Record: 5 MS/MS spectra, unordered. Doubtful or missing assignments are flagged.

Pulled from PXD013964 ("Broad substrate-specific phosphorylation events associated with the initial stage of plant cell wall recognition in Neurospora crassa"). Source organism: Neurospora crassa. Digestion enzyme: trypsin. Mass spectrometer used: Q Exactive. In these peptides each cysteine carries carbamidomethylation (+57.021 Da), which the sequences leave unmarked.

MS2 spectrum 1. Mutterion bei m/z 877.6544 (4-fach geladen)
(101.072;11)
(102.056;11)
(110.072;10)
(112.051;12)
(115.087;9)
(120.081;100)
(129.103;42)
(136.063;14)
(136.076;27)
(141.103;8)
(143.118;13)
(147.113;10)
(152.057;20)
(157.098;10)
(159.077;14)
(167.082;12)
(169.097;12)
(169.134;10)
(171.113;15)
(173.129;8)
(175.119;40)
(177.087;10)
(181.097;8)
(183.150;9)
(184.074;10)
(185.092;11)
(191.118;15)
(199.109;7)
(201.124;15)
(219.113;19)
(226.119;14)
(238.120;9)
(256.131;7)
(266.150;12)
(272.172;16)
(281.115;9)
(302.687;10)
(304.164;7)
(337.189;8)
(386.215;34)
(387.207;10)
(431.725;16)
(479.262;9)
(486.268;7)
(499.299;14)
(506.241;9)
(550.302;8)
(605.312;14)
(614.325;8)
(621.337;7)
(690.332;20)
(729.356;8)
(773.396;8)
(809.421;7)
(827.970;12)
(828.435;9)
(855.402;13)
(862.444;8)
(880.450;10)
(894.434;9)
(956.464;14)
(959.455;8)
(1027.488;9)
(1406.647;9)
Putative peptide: FAEPSAAADKRPPPISMQS(ph)PPASNSYDDIPNR selected as M+1
Match confidence: 0.25
Also possible: IDKEMGNADGNLSKEPQSAGT(ph)PSAATSYVEAMR selected as M+2 - 0.15; IDKEMGNADGNLSKEPQSAGTPS(ph)AATSYVEAMR selected as M+2 - 0.05; IDKEMGNADGNLS(ph)KEPQSAGTPSAATSYVEAMR selected as M+2 - 0.05; other - 0.50
Observed mass: 3506.588 Da (M+1 peak)
Ion assignments for the leading candidate:
(101.072;11) [immonium Q]
(102.056;11) [immonium E]
(110.072;10) [?]
(112.051;12) [?]
(115.087;9) [?]
(120.081;100) [immonium F]
(129.103;42) [?]
(136.063;14) [?]
(136.076;27) [immonium Y]
(141.103;8) [?]
(143.118;13) [?]
(147.113;10) [?]
(152.057;20) [?]
(157.098;10) [?]
(159.077;14) [?]
(167.082;12) [?]
(169.097;12) [?]
(169.134;10) [?]
(171.113;15) [?]
(173.129;8) [?]
(175.119;40) [y_1]
(177.087;10) [?]
(181.097;8) [?]
(183.150;9) [?]
(184.074;10) [?]
(185.092;11) [?]
(191.118;15) [a_2]
(199.109;7) [?]
(201.124;15) [?]
(219.113;19) [b_2]
(226.119;14) [?]
(238.120;9) [int PSA-H2O]
(256.131;7) [int PSA]
(266.150;12) [int PPA]
(272.172;16) [?]
(281.115;9) [?]
(302.687;10) [?]
(304.164;7) [?]
(337.189;8) [?]
(386.215;34) [y_3]
(387.207;10) [?]
(431.725;16) [?]
(479.262;9) [?]
(486.268;7) [?]
(499.299;14) [y_4]
(506.241;9) [?]
(550.302;8) [?]
(605.312;14) [?]
(614.325;8) [y_5]
(621.337;7) [?]
(690.332;20) [?]
(729.356;8) [y_6]
(773.396;8) [?]
(809.421;7) [b_16-H2O 2+]
(827.970;12) [?]
(828.435;9) [?]
(855.402;13) [?]
(862.444;8) [?]
(880.450;10) [?]
(894.434;9) [?]
(956.464;14) [?]
(959.455;8) [?]
(1027.488;9) [?]
(1406.647;9) [?]

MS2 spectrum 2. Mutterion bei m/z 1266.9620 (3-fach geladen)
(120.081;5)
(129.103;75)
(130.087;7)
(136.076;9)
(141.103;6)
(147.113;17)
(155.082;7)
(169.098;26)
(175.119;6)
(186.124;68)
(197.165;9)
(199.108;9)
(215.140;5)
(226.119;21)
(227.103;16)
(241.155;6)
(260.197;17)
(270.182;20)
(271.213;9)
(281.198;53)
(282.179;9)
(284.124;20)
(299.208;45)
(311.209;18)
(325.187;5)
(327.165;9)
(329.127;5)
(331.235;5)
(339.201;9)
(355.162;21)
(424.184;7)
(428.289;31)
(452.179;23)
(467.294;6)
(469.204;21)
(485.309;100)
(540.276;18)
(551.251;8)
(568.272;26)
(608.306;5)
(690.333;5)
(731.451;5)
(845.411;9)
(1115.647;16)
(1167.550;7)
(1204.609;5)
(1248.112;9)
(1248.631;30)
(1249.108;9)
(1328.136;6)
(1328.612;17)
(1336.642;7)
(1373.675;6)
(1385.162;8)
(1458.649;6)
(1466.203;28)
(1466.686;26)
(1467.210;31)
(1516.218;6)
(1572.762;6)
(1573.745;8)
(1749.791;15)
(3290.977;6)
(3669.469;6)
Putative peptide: GKLPEGANVYLCPATLRPETMYGQVCCFVGPALK selected as M+2
Match confidence: 0.85
Also possible: other - 0.15
Elemental formula: C168H266N44O48S4
Calculated monoisotopic mass: 3795.8609 Da
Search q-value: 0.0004
Organism: Neurospora crassa
Observed mass: 3797.864 Da (M+2 peak)
Residues whose order the peaks leave open: G1-K2, P4-A7, N8-V9, Y10-L11, P13-V25, F28-V29
Ion assignments:
(120.081;5) [immonium F]
(129.103;75) [y_1-H2O]
(130.087;7) [y_1-NH3]
(136.076;9) [immonium Y]
(141.103;6) [b_3-H2O 2+]
(147.113;17) [y_1]
(155.082;7) [int GP]
(169.098;26) [b_2-NH3]
(175.119;6) [?]
(186.124;68) [b_2]
(197.165;9) [?]
(199.108;9) [int PE-CO]
(215.140;5) [int TL]
(226.119;21) [int GPA]
(227.103;16) [int PE]
(241.155;6) [?]
(260.197;17) [y_2]
(270.182;20) [?]
(271.213;9) [a_3]
(281.198;53) [b_3-H2O]
(282.179;9) [b_3-NH3]
(284.124;20) [int PEG]
(299.208;45) [b_3]
(311.209;18) [?]
(325.187;5) [int VGPA]
(327.165;9) [?]
(329.127;5) [int CPA]
(331.235;5) [y_3]
(339.201;9) [int GPAL]
(355.162;21) [int PEGA]
(424.184;7) [?]
(428.289;31) [y_4]
(452.179;23) [?]
(467.294;6) [?]
(469.204;21) [int PEGAN]
(485.309;100) [y_5]
(540.276;18) [?]
(551.251;8) [?]
(568.272;26) [int PEGANV]
(608.306;5) [?]
(690.333;5) [?]
(731.451;5) [y_7]
(845.411;9) [?]
(1115.647;16) [?]
(1167.550;7) [?]
(1204.609;5) [?]
(1248.112;9) [y_22 2+]
(1248.631;30) [?]
(1249.108;9) [?]
(1328.136;6) [y_23 2+]
(1328.612;17) [?]
(1336.642;7) [?]
(1373.675;6) [b_25 2+]
(1385.162;8) [?]
(1458.649;6) [?]
(1466.203;28) [y_25 2+]
(1466.686;26) [?]
(1467.210;31) [?]
(1516.218;6) [?]
(1572.762;6) [y_27 2+]
(1573.745;8) [?]
(1749.791;15) [?]
(3290.977;6) [?]
(3669.469;6) [?]

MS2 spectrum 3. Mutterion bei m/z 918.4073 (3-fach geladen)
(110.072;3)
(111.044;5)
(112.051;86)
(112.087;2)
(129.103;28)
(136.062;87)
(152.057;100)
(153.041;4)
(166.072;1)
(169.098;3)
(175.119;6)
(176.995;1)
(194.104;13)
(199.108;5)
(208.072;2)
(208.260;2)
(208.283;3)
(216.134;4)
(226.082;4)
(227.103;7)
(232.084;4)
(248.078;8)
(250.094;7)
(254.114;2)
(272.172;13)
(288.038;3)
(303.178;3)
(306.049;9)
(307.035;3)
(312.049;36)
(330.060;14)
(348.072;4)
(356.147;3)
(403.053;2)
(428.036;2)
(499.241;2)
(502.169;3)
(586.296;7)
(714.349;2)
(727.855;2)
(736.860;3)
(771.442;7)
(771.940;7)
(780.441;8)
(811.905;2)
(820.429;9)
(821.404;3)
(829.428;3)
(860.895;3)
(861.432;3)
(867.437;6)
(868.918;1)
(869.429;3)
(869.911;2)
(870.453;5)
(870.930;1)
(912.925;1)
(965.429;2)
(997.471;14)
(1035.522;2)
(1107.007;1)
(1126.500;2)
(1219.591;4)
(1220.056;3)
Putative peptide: SKPEEGAMSASGS(ph)PTKEPGEQPGEQR selected as M+2
Match confidence: 0.40
Also possible: SKPEEGAMSASGSPT(ph)KEPGEQPGEQR selected as M+2 - 0.15; SKPEEGAMSAS(ph)GSPTKEPGEQPGEQR selected as M+2 - 0.10; other - 0.35
The fragments leave the site open.
Observed mass: 2752.200 Da (M+2 peak)
Ion assignments for the leading candidate:
(110.072;3) [?]
(111.044;5) [?]
(112.051;86) [?]
(112.087;2) [immonium R-NH3]
(129.103;28) [?]
(136.062;87) [?]
(152.057;100) [?]
(153.041;4) [?]
(166.072;1) [?]
(169.098;3) [?]
(175.119;6) [y_1]
(176.995;1) [?]
(194.104;13) [?]
(199.108;5) [b_2-NH3]
(208.072;2) [?]
(208.260;2) [?]
(208.283;3) [?]
(216.134;4) [b_2]
(226.082;4) [?]
(227.103;7) [?]
(232.084;4) [?]
(248.078;8) [?]
(250.094;7) [?]
(254.114;2) [?]
(272.172;13) [?]
(288.038;3) [?]
(303.178;3) [y_2]
(306.049;9) [?]
(307.035;3) [?]
(312.049;36) [?]
(330.060;14) [?]
(348.072;4) [?]
(356.147;3) [?]
(403.053;2) [?]
(428.036;2) [?]
(499.241;2) [y_9 2+]
(502.169;3) [?]
(586.296;7) [y_5]
(714.349;2) [y_6]
(727.855;2) [?]
(736.860;3) [?]
(771.442;7) [?]
(771.940;7) [?]
(780.441;8) [?]
(811.905;2) [?]
(820.429;9) [?]
(821.404;3) [?]
(829.428;3) [?]
(860.895;3) [?]
(861.432;3) [?]
(867.437;6) [?]
(868.918;1) [y_17-H3PO4 2+]
(869.429;3) [?]
(869.911;2) [?]
(870.453;5) [?]
(870.930;1) [?]
(912.925;1) [?]
(965.429;2) [?]
(997.471;14) [y_9]
(1035.522;2) [?]
(1107.007;1) [?]
(1126.500;2) [y_10]
(1219.591;4) [?]
(1220.056;3) [?]

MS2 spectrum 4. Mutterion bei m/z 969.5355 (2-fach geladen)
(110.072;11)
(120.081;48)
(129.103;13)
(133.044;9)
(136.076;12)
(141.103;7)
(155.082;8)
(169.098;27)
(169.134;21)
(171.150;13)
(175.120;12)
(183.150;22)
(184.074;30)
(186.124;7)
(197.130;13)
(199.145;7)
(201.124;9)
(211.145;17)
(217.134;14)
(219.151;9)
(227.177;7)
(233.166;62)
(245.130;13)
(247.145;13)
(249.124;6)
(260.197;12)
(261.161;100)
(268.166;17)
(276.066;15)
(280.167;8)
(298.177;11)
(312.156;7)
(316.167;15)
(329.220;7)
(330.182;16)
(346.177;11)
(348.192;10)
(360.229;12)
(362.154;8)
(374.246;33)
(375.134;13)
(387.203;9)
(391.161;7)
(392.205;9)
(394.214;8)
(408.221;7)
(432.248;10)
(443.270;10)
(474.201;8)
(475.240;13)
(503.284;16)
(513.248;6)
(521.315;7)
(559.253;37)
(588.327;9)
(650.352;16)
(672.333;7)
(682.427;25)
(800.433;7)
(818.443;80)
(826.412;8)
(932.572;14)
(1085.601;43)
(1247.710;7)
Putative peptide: FIIFVTMPAVPAFAGDLK selected as M+1
Match confidence: 0.99
Elemental formula: C95H145N19O22S
Calculated monoisotopic mass: 1936.0532 Da
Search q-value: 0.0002
Organism: Neurospora crassa
Observed mass: 1937.056 Da (M+1 peak)
Residues whose order the peaks leave open: F1-I2, V5-M7, P8-V10, P11-A12, G15-D16, L17-K18
Ion assignments:
(110.072;11) [?]
(120.081;48) [immonium F]
(129.103;13) [y_1-H2O]
(133.044;9) [?]
(136.076;12) [?]
(141.103;7) [int PA-CO]
(155.082;8) [?]
(169.098;27) [int PA]
(169.134;21) [int VP-CO]
(171.150;13) [?]
(175.120;12) [?]
(183.150;22) [?]
(184.074;30) [?]
(186.124;7) [?]
(197.130;13) [int VP]
(199.145;7) [?]
(201.124;9) [int VT]
(211.145;17) [?]
(217.134;14) [?]
(219.151;9) [int FV-CO]
(227.177;7) [int II]
(233.166;62) [a_2]
(245.130;13) [?]
(247.145;13) [int FV]
(249.124;6) [?]
(260.197;12) [y_2]
(261.161;100) [b_2]
(268.166;17) [int PAV]
(276.066;15) [?]
(280.167;8) [?]
(298.177;11) [?]
(312.156;7) [?]
(316.167;15) [int PAF]
(329.220;7) [?]
(330.182;16) [int FVT-H2O]
(346.177;11) [?]
(348.192;10) [int FVT]
(360.229;12) [int IFV]
(362.154;8) [?]
(374.246;33) [b_3]
(375.134;13) [?]
(387.203;9) [int PAFA]
(391.161;7) [int FAGD]
(392.205;9) [?]
(394.214;8) [?]
(408.221;7) [?]
(432.248;10) [y_4]
(443.270;10) [?]
(474.201;8) [?]
(475.240;13) [?]
(503.284;16) [y_5]
(513.248;6) [?]
(521.315;7) [b_4]
(559.253;37) [int PAFAGD]
(588.327;9) [?]
(650.352;16) [y_6]
(672.333;7) [?]
(682.427;25) [?]
(800.433;7) [y_8-H2O]
(818.443;80) [y_8]
(826.412;8) [?]
(932.572;14) [?]
(1085.601;43) [y_11]
(1247.710;7) [?]

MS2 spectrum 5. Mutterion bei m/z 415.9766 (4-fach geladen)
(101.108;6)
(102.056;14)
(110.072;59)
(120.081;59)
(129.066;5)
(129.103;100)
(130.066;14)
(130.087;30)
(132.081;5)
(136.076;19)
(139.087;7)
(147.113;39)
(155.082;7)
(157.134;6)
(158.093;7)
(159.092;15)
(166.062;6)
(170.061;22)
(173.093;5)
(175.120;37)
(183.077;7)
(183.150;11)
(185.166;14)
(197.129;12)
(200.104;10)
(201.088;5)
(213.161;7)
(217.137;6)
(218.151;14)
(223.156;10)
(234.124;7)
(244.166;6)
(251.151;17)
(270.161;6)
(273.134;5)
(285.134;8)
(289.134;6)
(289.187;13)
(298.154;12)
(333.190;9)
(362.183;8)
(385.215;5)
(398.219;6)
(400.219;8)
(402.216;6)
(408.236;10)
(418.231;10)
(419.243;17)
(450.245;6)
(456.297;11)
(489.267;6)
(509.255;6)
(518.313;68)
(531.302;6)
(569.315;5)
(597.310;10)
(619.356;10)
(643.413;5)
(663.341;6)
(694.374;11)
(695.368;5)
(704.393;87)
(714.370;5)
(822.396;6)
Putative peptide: AQLHFIKGEFAEAAK selected as M+1
Match confidence: 0.99
Elemental formula: C77H118N20O21
Calculated monoisotopic mass: 1658.8780 Da
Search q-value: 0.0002
Organism: Neurospora crassa
Observed mass: 1659.877 Da (M+1 peak)
Residues whose order the peaks leave open: A1-Q2, L3-H4, I6-K7, G8-F10
Ion assignments:
(101.108;6) [immonium K]
(102.056;14) [immonium E]
(110.072;59) [immonium H]
(120.081;59) [immonium F]
(129.066;5) [?]
(129.103;100) [y_1-H2O]
(130.066;14) [?]
(130.087;30) [y_1-NH3]
(132.081;5) [?]
(136.076;19) [?]
(139.087;7) [?]
(147.113;39) [y_1]
(155.082;7) [?]
(157.134;6) [?]
(158.093;7) [?]
(159.092;15) [?]
(166.062;6) [?]
(170.061;22) [?]
(173.093;5) [?]
(175.120;37) [?]
(183.077;7) [b_2-NH3]
(183.150;11) [?]
(185.166;14) [?]
(197.129;12) [?]
(200.104;10) [b_2]
(201.088;5) [?]
(213.161;7) [?]
(217.137;6) [?]
(218.151;14) [y_2]
(223.156;10) [?]
(234.124;7) [?]
(244.166;6) [?]
(251.151;17) [?]
(270.161;6) [?]
(273.134;5) [?]
(285.134;8) [?]
(289.134;6) [?]
(289.187;13) [y_3]
(298.154;12) [?]
(333.190;9) [?]
(362.183;8) [?]
(385.215;5) [?]
(398.219;6) [int LHF]
(400.219;8) [y_4-H2O]
(402.216;6) [?]
(408.236;10) [?]
(418.231;10) [y_4]
(419.243;17) [?]
(450.245;6) [b_4]
(456.297;11) [?]
(489.267;6) [y_5]
(509.255;6) [?]
(518.313;68) [?]
(531.302;6) [?]
(569.315;5) [?]
(597.310;10) [b_5]
(619.356;10) [?]
(643.413;5) [?]
(663.341;6) [?]
(694.374;11) [?]
(695.368;5) [?]
(704.393;87) [?]
(714.370;5) [?]
(822.396;6) [y_8]